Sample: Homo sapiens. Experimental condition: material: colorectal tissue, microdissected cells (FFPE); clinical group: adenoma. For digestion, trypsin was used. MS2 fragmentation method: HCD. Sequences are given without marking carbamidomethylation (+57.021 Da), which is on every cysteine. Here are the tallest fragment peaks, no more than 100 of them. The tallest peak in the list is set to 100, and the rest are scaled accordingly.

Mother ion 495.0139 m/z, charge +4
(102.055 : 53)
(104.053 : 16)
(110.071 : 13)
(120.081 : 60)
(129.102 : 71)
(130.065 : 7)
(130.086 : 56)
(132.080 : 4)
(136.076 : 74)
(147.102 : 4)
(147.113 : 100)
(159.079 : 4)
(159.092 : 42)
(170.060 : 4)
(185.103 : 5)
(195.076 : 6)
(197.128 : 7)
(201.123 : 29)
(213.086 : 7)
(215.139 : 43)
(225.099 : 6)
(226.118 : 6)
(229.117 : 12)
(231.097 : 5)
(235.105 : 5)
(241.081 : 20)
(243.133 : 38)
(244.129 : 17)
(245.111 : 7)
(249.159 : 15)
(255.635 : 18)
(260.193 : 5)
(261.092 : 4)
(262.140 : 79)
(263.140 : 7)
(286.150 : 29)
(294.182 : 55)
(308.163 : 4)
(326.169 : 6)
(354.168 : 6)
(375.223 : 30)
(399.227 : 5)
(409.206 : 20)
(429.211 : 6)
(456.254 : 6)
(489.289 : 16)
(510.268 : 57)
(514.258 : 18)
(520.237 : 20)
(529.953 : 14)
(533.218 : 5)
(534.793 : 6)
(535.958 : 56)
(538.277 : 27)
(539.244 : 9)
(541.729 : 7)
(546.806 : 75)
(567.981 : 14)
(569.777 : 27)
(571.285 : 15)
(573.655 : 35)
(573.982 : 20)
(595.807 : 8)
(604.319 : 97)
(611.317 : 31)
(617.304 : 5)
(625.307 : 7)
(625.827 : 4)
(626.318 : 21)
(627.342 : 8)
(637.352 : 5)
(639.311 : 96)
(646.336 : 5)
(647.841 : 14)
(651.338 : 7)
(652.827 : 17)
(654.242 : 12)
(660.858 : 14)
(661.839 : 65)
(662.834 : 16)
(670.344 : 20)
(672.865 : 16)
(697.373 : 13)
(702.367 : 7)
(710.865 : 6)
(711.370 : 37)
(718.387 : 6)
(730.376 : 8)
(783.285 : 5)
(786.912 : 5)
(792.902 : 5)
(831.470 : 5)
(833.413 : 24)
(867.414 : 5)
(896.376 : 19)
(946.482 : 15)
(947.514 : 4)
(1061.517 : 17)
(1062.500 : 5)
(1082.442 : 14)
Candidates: {"EELRELN[Deamidated]DRLAVYIDK": "99%"}
Modified residues: deamidation on N7
Chemical formula: C86H141N23O30
Precursor error: +2.5 ppm
Intensity explained: 64%
Protein match: Lamin-B1 (LMNB1, P20700)
Order taken from the database: R4-E5, R9-A11, V12-Y13
Ion assignments:
- a1, 102.055
- y1-18, 129.102
- y1-17, 130.086
- imm. Y, 136.076
- y1, 147.113
- internal-LN[Deamidated]-28, 201.123
- internal-EL-28, 215.139
- internal-LN[Deamidated], 229.117
- a2, 231.097
- b2-18, 241.081
- internal-EL, 243.133
- y2-18, 244.129
- y2-17, 245.111
- b4-18^2, 255.635
- y2, 262.140
- internal-VY, 263.140
- internal-RE, 286.150
- b3-18, 354.168
- y3, 375.223
- internal-DRLA, 456.254
- y8^2, 489.289
- b4-18, 510.268
- internal-RELN[Deamidated], 514.258
- y13^3, 535.958
- y9^2, 546.806
- b9-18^2, 569.777
- y14^3, 573.655
- y10-17^2, 595.807
- y10^2, 604.319
- b10-18^2, 626.318
- y5, 637.352
- b5-18, 639.311
- y11^2, 660.858
- b11-18^2, 661.839
- b12-18^2, 711.370
- b13-18^2, 792.902
- b7-18, 867.414